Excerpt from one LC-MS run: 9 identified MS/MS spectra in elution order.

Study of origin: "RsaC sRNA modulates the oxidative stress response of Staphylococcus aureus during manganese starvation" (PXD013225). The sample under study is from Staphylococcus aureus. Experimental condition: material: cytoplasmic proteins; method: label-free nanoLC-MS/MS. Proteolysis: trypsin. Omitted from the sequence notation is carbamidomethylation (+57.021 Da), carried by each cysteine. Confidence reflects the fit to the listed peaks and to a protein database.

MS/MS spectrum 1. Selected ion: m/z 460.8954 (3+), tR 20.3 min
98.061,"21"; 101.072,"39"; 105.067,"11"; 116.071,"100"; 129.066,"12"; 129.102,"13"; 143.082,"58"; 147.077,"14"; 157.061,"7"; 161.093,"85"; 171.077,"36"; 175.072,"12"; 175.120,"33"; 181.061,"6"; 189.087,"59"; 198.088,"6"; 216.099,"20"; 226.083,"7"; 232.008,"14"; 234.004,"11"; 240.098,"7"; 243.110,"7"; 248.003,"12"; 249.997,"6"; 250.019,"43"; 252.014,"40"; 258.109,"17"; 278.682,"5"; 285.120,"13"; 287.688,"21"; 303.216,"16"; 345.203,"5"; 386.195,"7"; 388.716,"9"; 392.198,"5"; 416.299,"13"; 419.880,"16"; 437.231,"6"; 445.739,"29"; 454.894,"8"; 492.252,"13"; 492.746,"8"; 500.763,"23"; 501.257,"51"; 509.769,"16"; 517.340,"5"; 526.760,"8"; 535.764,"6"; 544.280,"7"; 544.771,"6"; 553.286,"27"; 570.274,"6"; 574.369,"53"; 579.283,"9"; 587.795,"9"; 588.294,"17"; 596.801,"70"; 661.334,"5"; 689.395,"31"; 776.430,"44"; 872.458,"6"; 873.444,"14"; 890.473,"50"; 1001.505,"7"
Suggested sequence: STSSQNSDGTIKR
Certainty: 0.99
Backbone bonds with an ion: 10 of 12
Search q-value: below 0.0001
Precursor neutral mass: 1379.664 Da
Fragment assignments: immonium Q = 101.07, internal-SS-CO = 147.08, internal-SS-H2O = 157.06, a2 = 161.09, b2-H2O = 171.08, internal-SS = 175.07, y1 = 175.12, b2 = 189.09, internal-SQ-H2O = 198.09, internal-SQ = 216.10, internal-QN = 243.11, b3-H2O = 258.11, y5-H2O++ = 278.68, y5++ = 287.69, y2 = 303.22, y6++ = 345.20, y7++ = 388.72, y3 = 416.30, y8-NH3++ = 437.23, y8++ = 445.74, precursor-H2O+++ = 454.89, y9-H2O++ = 500.76, y9-NH3++ = 501.26, y9++ = 509.77, y10-H2O++ = 544.28, y10-NH3++ = 544.77, y10++ = 553.29, y5 = 574.37, y11-H2O++ = 587.80, y11-NH3++ = 588.29, y11++ = 596.80, y6 = 689.40, y7 = 776.43, y8-H2O = 872.46, y8-NH3 = 873.44, y8 = 890.47, y9-NH3 = 1001.51

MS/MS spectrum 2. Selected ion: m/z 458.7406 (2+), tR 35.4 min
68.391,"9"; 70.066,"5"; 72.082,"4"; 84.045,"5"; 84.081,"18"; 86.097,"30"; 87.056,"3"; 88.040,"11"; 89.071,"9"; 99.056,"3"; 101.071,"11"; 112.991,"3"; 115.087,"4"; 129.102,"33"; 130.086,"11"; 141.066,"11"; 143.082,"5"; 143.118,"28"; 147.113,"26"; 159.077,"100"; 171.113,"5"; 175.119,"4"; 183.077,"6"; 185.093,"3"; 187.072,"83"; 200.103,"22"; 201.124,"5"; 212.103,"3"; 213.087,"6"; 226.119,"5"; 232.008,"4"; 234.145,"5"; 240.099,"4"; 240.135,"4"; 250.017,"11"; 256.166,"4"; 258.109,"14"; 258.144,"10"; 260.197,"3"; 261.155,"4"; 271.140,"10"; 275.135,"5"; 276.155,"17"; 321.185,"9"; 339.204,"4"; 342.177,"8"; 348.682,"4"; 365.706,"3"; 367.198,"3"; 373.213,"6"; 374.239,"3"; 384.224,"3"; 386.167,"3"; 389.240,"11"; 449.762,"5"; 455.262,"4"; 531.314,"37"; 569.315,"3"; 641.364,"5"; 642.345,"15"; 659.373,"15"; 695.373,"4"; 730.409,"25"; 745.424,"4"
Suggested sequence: DAAQAAIEK
Certainty: 0.99
Backbone bonds with an ion: 6 of 8
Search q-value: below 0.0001
Precursor neutral mass: 915.467 Da
Fragment assignments: immonium E-H2O = 84.05, immonium K-NH3 = 84.08, immonium L/I = 86.10, a1 = 88.04, immonium Q = 101.07, internal-AA-CO = 115.09, y1-H2O = 129.10, y1-NH3 = 130.09, internal-AA = 143.08, y1 = 147.11, a2 = 159.08, b2 = 187.07, internal-AQ = 200.10, b3-H2O = 240.10, internal-AAI = 256.17, b3 = 258.11, y2-H2O = 258.14, internal-AAQ = 271.14, y2 = 276.16, y6-H2O++ = 321.19, internal-AAQA = 342.18, y7++ = 365.71, internal-QAAI = 384.22, b4 = 386.17, y3 = 389.24, y5 = 531.31, y6-H2O = 641.36, y6-NH3 = 642.35, y6 = 659.37, y7 = 730.41

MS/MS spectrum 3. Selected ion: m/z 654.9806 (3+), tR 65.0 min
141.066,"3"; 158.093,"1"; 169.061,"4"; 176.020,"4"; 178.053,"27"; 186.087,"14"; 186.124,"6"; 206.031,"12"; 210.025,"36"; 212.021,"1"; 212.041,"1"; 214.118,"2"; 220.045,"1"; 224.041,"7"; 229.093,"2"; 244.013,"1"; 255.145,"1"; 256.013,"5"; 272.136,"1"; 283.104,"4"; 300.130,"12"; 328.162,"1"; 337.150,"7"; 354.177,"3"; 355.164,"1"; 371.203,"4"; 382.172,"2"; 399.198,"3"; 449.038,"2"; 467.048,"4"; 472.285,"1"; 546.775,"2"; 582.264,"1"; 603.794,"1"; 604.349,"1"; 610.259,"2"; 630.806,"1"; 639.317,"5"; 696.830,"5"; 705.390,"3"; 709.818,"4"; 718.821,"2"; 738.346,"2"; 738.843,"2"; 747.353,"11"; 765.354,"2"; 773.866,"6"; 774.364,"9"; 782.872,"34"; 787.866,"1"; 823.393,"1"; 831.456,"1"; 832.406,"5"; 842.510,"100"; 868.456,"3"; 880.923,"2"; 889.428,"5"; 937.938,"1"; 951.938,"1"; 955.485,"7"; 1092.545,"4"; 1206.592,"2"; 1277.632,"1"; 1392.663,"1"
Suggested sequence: ANNVATDANHSYTSRVDK
Certainty: 0.99
Backbone bonds with an ion: 11 of 17
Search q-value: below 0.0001
Precursor neutral mass: 1961.920 Da
Fragment assignments: a2 = 158.09, b2-NH3 = 169.06, b2 = 186.09, a3 = 272.14, b3-NH3 = 283.10, b3 = 300.13, internal-NNV = 328.16, a4 = 371.20, b4-NH3 = 382.17, b4 = 399.20, y9++ = 546.78, y10++ = 603.79, y11-NH3++ = 630.81, y11++ = 639.32, y12++ = 696.83, y6 = 705.39, y13-H2O++ = 738.35, y13-NH3++ = 738.84, y13++ = 747.35, y14-H2O++ = 773.87, y14-NH3++ = 774.36, y14++ = 782.87, y15-H2O++ = 823.39, y15++ = 832.41, y7 = 868.46, y16-NH3++ = 880.92, y16++ = 889.43, y17-NH3++ = 937.94, y8 = 955.49, y9 = 1092.55, y10 = 1206.59, y11 = 1277.63, y12 = 1392.66

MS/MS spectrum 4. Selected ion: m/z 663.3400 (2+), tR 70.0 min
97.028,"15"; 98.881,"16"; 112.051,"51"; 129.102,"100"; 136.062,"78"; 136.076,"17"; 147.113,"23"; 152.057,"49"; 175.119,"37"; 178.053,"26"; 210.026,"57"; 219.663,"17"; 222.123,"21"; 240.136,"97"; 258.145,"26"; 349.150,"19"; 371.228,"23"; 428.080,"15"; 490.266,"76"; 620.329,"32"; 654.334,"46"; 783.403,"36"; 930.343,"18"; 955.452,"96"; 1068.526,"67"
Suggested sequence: EKIGDYTSVGTR
Certainty: 0.90
Backbone bonds with an ion: 5 of 11
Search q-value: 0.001
Precursor neutral mass: 1324.665 Da
Fragment assignments: immonium Y = 136.08, y1 = 175.12, b2-H2O = 240.14, b2 = 258.15, b3 = 371.23, y6 = 620.33, precursor-H2O++ = 654.33, y7 = 783.40, y9 = 955.45, y10 = 1068.53

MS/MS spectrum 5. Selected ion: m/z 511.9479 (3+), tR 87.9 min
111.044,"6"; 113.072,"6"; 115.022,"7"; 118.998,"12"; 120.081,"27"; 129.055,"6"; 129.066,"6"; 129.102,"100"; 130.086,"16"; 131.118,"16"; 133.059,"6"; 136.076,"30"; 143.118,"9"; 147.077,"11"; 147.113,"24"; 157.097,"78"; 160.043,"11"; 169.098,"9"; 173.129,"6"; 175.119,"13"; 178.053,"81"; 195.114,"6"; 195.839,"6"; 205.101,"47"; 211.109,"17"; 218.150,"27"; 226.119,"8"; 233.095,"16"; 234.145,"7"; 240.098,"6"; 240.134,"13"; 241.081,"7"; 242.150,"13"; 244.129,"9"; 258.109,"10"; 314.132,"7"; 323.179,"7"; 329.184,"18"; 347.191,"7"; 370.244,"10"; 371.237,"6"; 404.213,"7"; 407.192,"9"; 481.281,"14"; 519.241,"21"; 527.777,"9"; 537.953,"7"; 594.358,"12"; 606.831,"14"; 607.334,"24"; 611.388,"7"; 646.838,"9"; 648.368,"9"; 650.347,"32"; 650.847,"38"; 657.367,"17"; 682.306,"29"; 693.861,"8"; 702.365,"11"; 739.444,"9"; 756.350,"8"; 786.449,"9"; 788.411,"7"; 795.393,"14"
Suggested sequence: LQKLQQLYDKEQ
Certainty: 0.99
Backbone bonds with an ion: 8 of 11
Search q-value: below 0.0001
Precursor neutral mass: 1532.822 Da
Fragment assignments: y1-H2O = 129.07, immonium Y = 136.08, y1 = 147.08, b2 = 242.15, y2-H2O = 258.11, b3 = 370.24, y3 = 404.21, y4 = 519.24, b5-NH3 = 594.36, b5 = 611.39, y10++ = 646.84, y5 = 682.31, y11-NH3++ = 702.37, b6 = 739.44, y6 = 795.39

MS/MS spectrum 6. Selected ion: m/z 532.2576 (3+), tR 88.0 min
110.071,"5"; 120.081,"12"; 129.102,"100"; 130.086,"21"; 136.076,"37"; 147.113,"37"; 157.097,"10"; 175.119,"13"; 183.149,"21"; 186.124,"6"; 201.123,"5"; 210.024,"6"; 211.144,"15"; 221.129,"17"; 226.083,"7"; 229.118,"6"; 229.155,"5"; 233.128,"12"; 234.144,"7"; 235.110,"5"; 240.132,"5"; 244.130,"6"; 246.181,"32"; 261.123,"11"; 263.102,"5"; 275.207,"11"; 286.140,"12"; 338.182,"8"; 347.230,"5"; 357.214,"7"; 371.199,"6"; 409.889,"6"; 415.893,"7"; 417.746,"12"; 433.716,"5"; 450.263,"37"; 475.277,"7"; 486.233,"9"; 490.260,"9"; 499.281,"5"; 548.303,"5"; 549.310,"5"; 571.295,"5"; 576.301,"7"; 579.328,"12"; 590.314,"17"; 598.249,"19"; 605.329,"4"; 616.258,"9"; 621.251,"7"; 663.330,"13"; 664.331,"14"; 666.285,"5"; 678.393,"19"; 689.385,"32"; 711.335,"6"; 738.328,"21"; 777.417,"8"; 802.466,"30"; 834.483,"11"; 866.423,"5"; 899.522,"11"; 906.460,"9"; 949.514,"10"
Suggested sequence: ENEKDIKDFDDVK
Certainty: 0.90
Backbone bonds with an ion: 5 of 12
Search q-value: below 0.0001
Precursor neutral mass: 1593.751 Da
Fragment assignments: immonium F = 120.08, y1-H2O = 129.10, y1-NH3 = 130.09, y1 = 147.11, b2-H2O = 226.08, y2-NH3 = 229.16, y2 = 246.18, internal-KDI = 357.21, y7++ = 433.72, y8++ = 490.26, b5-H2O = 598.25, b5 = 616.26, b11-H2O++ = 666.29, b6-H2O = 711.34, y6 = 738.33, y7 = 866.42
Probable second peptide in the scan: YPLVDGALSK [z=2] - y2 = 234.14, b2 = 261.12, y3 = 347.23, y6 = 590.31, y7 = 689.39, y8 = 802.47, y9 = 899.52

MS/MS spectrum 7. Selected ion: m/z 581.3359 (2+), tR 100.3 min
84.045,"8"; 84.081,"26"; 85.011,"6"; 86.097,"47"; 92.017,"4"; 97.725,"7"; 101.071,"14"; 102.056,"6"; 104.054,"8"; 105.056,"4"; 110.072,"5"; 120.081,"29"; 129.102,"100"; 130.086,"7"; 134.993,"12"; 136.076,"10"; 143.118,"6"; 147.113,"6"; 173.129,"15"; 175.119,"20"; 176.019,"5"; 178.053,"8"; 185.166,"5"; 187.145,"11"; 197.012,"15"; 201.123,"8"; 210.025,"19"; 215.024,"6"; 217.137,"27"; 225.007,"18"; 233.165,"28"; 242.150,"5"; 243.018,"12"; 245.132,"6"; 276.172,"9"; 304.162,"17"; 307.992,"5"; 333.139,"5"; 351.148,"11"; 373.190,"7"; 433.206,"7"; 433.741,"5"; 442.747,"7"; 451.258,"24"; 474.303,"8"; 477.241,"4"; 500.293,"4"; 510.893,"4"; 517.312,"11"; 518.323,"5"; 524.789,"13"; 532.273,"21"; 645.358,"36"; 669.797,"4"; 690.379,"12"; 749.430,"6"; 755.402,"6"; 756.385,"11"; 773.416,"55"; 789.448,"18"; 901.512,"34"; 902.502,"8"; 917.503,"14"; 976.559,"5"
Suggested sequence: LFKQLVEER
Certainty: 0.99
Backbone bonds with an ion: 8 of 8
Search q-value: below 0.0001
Precursor neutral mass: 1160.657 Da
Fragment assignments: immonium E-H2O = 84.05, immonium K-NH3 = 84.08, immonium L/I = 86.10, immonium Q = 101.07, immonium E = 102.06, immonium F = 120.08, y1 = 175.12, a2 = 233.17, internal-QL = 242.15, internal-FK = 276.17, y2 = 304.16, y3 = 433.21, y7-NH3++ = 442.75, y7++ = 451.26, b4 = 517.31, y8++ = 524.79, y4 = 532.27, y5 = 645.36, y6-H2O = 755.40, y6-NH3 = 756.39, y6 = 773.42, y7 = 901.51

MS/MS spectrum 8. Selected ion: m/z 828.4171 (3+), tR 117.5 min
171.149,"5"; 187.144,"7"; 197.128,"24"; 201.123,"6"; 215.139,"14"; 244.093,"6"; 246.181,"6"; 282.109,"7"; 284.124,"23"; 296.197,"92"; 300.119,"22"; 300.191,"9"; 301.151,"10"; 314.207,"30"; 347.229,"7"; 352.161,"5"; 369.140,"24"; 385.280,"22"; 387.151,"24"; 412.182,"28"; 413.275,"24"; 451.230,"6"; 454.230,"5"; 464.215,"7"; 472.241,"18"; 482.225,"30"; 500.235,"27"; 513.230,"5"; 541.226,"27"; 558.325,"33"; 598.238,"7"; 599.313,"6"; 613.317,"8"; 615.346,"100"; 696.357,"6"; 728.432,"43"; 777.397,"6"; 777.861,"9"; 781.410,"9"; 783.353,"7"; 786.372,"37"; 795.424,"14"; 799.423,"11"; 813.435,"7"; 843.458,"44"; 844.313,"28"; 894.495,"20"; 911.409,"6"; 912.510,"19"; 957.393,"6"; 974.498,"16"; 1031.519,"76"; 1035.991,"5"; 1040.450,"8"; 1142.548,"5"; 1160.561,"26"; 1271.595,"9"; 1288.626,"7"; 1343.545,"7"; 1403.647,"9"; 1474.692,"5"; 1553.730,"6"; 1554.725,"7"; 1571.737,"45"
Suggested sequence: ITVVPSDSIPADQEGMDIGPNTVK
Certainty: 0.99
Backbone bonds with an ion: 17 of 23
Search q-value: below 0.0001
Precursor neutral mass: 2482.229 Da
Fragment assignments: a2 = 187.14, b2-H2O = 197.13, internal-TV = 201.12, b2 = 215.14, internal-DQ = 244.09, y2 = 246.18, internal-PSD-H2O = 282.11, internal-PAD = 284.12, b3-H2O = 296.20, internal-PSD = 300.12, internal-TVV = 300.19, b3 = 314.21, y3 = 347.23, a4 = 385.28, internal-PSDS = 387.15, internal-PADQ = 412.18, b4 = 413.28, internal-PSDSI = 500.24, internal-PADQE = 541.23, y5 = 558.33, y6 = 615.35, y7 = 728.43, y15-NH3++ = 777.86, b8-H2O = 781.41, y15++ = 786.37, b8 = 799.42, y8 = 843.46, b9-H2O = 894.50, b9 = 912.51, y9 = 974.50, y10 = 1031.52, y20++ = 1035.99, y11-H2O = 1142.55, y11 = 1160.56, y12-NH3 = 1271.60, y12 = 1288.63, y13 = 1403.65, y14 = 1474.69, y15-H2O = 1553.73, y15-H2O isotope = 1554.73, y15 = 1571.74

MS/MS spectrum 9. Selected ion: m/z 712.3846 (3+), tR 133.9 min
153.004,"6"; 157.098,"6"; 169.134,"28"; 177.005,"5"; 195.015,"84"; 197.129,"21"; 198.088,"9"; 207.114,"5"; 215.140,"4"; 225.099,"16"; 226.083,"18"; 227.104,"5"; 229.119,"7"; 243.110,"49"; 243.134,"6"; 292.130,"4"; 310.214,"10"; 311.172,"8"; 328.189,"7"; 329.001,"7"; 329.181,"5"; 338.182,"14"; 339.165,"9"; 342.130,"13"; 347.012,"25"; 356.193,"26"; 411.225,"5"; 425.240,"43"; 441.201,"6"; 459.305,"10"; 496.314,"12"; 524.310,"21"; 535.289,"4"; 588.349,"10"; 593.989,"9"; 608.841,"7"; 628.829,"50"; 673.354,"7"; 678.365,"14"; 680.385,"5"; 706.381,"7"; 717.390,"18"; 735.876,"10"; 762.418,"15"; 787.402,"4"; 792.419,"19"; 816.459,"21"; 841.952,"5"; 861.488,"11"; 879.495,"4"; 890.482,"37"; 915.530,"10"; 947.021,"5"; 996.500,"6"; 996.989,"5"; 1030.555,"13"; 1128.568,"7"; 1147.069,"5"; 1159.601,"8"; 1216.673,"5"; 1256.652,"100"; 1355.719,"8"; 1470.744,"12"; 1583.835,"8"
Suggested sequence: QNLPVLDVPEDVVEEGVRK
Certainty: 0.99
Backbone bonds with an ion: 14 of 18
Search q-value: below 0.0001
Precursor neutral mass: 2134.132 Da
Fragment assignments: internal-GV = 157.10, internal-PV-CO = 169.13, internal-PV = 197.13, b2-H2O = 225.10, b2-NH3 = 226.08, internal-PE = 227.10, internal-LD = 229.12, b2 = 243.11, internal-LPV = 310.21, internal-VLD = 328.19, b3-H2O = 338.18, b3-NH3 = 339.17, internal-PED = 342.13, b3 = 356.19, internal-PVLD = 425.24, internal-DVPE = 441.20, y4 = 459.31, internal-PVLDV = 524.31, b5-NH3 = 535.29, y5 = 588.35, y16+++ = 593.99, y11++ = 628.83, y12++ = 678.37, precursor-H2O+++ = 706.38, y6 = 717.39, y13++ = 735.88, b7-H2O = 762.42, y14++ = 792.42, y7 = 816.46, y15++ = 841.95, b8-H2O = 861.49, b8 = 879.50, y16++ = 890.48, y8 = 915.53, y17++ = 947.02, y9 = 1030.56, y10 = 1159.60, y11 = 1256.65, y12 = 1355.72, y13 = 1470.74, y14 = 1583.84